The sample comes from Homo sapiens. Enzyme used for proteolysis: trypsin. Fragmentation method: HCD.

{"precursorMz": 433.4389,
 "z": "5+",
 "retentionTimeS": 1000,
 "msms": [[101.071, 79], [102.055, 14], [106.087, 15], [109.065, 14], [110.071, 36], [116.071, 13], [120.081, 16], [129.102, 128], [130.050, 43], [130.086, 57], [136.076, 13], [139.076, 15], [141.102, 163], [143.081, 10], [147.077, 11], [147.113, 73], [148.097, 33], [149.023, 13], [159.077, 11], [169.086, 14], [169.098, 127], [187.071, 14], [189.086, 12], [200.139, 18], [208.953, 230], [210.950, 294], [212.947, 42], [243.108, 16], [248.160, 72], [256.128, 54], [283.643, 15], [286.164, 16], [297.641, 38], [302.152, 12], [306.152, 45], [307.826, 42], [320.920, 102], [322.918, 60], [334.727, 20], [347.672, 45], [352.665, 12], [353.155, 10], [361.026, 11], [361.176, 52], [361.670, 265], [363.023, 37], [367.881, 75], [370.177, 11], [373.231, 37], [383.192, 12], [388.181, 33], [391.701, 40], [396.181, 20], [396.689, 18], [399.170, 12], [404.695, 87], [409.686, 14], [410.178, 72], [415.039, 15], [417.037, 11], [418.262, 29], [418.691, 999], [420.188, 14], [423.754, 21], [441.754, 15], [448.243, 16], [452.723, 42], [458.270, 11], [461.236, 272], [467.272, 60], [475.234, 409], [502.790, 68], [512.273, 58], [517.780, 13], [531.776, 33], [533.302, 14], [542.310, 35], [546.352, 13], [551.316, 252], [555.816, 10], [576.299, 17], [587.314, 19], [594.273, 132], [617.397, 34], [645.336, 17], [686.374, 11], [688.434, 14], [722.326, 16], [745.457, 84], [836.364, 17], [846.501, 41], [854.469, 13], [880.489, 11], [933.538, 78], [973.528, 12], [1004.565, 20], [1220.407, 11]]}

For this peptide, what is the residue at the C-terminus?
Lysine, i.e. K.

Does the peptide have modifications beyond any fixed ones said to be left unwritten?
The answer is no.

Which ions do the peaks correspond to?
b8 2+ 418.69
b9 2+ 475.23
b7 2+ 361.67
y12 2+ 551.32
int. PA-CO 141.10
b6 594.27
y1-H2O 129.10
int. PA 169.10
y8 745.46
imm(Q) 101.07
y10 933.54
y12 3+ 367.88
y1 147.11
y2 248.16
b8-NH3 2+ 410.18
y11 2+ 502.79
y10 2+ 467.27
y1-NH3 130.09
int. PAS 256.13
y9 846.50
b6 2+ 297.64
y8 2+ 373.23
imm(H) 110.07
y12-H2O 2+ 542.31
y6 617.40
b10 2+ 531.78
y4 418.26
y9 2+ 423.75
y11 1004.57
int. AK 200.14
b8 836.36
int. QN 243.11
b7 722.33
y7 688.43
b8-H2O 2+ 409.69
y5 546.35
y2-NH3 2+ 116.07
int. ST 189.09
b7-H2O 2+ 352.67
y18-H2O 2+ 880.49
y10-H2O 2+ 458.27
int. AS 159.08
b7-NH3 2+ 353.16
int. AA 143.08

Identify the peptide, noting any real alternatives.
DGRGAHQNIIPASTGAAKAVTK (very strong)

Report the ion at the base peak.
The signal at m/z 418.691 is annotated b8 2+: the first 8 residues (DGRGAHQN), charge 2+.